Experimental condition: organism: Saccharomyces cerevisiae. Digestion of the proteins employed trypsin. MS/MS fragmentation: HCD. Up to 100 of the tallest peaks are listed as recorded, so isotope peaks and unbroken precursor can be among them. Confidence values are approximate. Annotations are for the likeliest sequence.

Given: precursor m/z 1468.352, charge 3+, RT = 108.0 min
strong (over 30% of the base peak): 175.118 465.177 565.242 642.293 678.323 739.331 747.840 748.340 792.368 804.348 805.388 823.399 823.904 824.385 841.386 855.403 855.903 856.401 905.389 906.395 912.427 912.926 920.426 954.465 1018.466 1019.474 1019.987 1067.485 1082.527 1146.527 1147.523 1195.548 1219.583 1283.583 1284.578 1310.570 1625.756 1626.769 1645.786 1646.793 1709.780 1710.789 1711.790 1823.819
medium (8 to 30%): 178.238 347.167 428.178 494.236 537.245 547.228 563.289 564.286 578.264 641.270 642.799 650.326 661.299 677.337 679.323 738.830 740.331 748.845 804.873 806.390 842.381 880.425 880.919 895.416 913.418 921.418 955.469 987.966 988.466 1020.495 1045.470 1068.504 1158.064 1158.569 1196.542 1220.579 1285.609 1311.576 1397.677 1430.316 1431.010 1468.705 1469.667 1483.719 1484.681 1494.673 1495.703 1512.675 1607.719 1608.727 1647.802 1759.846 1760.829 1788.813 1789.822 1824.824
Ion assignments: y1+ 175.118, y3+ 347.167, b4+ 428.178, int YWD 465.177, y4+ 494.236, a5+ 537.245, b5-H2O+ 547.228, int TIYW 564.286, b5+ 565.242, int IYWD 578.264, y5+ 641.270, y10++ 642.293, y10++ 13C 642.799, a6+ 650.326, b6-NH3+ 661.299, int PQSHLN 677.337, b6+ 678.323, b6+ 13C 679.323, b13-H2O++ 747.840, b13-H2O++ 13C 748.340, b13-H2O++ 13C2 748.845, b7+ 792.368, y6+ 804.348, b14-NH3++ 804.873, y14-CH4SO++ 823.399, y14-CH4SO++ 13C 823.904, y7-CH4SO+ 841.386, y14++ 855.403, y14++ 13C 855.903, y14++ 13C2 856.401, y15-CH4SO++ 880.425, y15-CH4SO++ 13C 880.919, y7+ 905.389, y7+ 13C 906.395, y15++ 912.427, y15++ 13C 912.926, b8+ 920.426, y8-CH4SO+ 954.465, y8-CH4SO+ 13C 955.469, b16++ 987.966, b16++ 13C 988.466, y8+ 1018.466, y8+ 13C 1019.474, b17++ 1045.470, b9+ 1067.485, y9-CH4SO+ 1082.527, y9+ 1146.527, y9+ 13C 1147.523, b10+ 1195.548, b10+ 13C 1196.542, y10-CH4SO+ 1219.583, y10-CH4SO+ 13C 1220.579, y10+ 1283.583, y10+ 13C 1284.578, b11+ 1310.570, b11+ 13C 1311.576, y12+ 1483.719, a13+ 1484.681, b13-H2O+ 1494.673, b25-NH3++ 1495.703, b13+ 1512.675, b14-H2O+ 1607.719, b14-H2O+ 13C 1608.727, b14+ 1625.756, b14+ 13C 1626.769, y14+ 1709.780, y14+ 13C 1710.789, y14+ 13C2 1711.790, y15-CH4SO+ 1759.846, a15+ 1760.829, b15+ 1788.813, b15+ 13C 1789.822, y15+ 1823.819, y15+ 13C 1824.824
Interpretation: DPQSHLNQFQDTTIYWDYLTLNPESIHQITYM[Oxidation]FGDR, secure, 99%
PTMs: oxidation on M32
Elemental formula: C198H284N50O63S
Share of listed intensity explained: 79%
Cleavages seen: 25 of 35
Neutral mass: 4402.034 Da
Residues whose order the peaks leave open: D1-S4, Y18-L21, P23-E24, S25-I26, G34-D35